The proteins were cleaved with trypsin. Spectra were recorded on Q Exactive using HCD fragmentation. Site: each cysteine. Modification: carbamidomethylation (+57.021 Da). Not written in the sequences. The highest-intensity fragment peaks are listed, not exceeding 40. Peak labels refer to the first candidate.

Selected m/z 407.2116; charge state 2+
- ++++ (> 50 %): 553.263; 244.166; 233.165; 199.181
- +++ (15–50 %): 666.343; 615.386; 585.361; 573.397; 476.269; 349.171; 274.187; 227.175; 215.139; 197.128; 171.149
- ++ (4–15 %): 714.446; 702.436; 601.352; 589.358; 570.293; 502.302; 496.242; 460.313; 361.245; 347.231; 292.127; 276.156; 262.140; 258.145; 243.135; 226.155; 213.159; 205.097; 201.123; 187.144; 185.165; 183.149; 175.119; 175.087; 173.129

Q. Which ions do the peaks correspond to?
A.
262.140 y2 +DK
349.171 y3 +S
496.242 y4 +F
553.263 y5 +G
666.343 y6 +L
233.165 a2
292.127 internal-GFS

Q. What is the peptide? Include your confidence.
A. FLGFSDK
Estimated confidence: 99%

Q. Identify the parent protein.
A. tRNA pseudouridine synthase D (truD, O67616), residues 99 to 105.

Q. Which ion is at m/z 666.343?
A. m/z 666.343 is labelled y6, which refers to the last 6 residues (LGFSDK), charge 1+.

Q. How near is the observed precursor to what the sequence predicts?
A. The mass error is +2.2 ppm, as the calculated m/z is 407.2107.

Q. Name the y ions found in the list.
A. y2, y3, y4, y5 and y6.